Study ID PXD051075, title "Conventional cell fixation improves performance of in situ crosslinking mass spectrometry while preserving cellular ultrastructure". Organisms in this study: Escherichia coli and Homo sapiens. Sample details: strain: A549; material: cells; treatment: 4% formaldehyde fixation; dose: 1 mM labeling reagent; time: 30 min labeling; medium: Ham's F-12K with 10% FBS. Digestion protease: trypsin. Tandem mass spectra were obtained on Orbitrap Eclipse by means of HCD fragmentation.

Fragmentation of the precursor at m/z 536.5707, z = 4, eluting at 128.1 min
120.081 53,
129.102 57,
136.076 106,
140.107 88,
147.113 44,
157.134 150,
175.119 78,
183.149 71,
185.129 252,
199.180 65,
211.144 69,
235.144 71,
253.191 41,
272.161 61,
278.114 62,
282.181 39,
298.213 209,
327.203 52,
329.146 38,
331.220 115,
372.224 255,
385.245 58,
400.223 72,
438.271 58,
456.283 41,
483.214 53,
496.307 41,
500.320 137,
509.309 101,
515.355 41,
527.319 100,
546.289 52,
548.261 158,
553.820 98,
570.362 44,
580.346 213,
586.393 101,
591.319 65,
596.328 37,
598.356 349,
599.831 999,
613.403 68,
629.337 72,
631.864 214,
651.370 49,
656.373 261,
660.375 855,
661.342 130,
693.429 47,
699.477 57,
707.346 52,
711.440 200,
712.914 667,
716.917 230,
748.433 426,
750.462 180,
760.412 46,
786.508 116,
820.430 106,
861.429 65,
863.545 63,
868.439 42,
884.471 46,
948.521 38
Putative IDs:
* SK[+56.0262]LAAAILGGVDQIHIKPGAK (0.90)
PTMs: propionylation on K2
Error: +0.6 ppm
Share of listed intensity explained: 44%
Protein: rRNA 2'-O-methyltransferase fibrillarin (FBL, P22087)
Stretches of unproven order: S1-K2, G10-V11, P18-A20
Fragment matches: [(129.102, "y1-H2O"), (147.113, "y1"), (272.161, "b2"), (298.213, "int AIL"), (327.203, "int LAAA"), (329.146, "int GGVD"), (372.224, "y4"), (385.245, "b3"), (438.271, "b4-H2O"), (456.283, "b4"), (496.307, "y9++"), (500.320, "y5"), (509.309, "b5-H2O"), (527.319, "b5"), (553.820, "y10++"), (570.362, "a6"), (580.346, "b6-H2O"), (598.356, "b6"), (613.403, "y6"), (631.864, "y12++"), (651.370, "y13-H2O++"), (660.375, "y13++"), (693.429, "b7-H2O"), (711.440, "b7"), (716.917, "y14++"), (750.462, "y7"), (863.545, "y8")]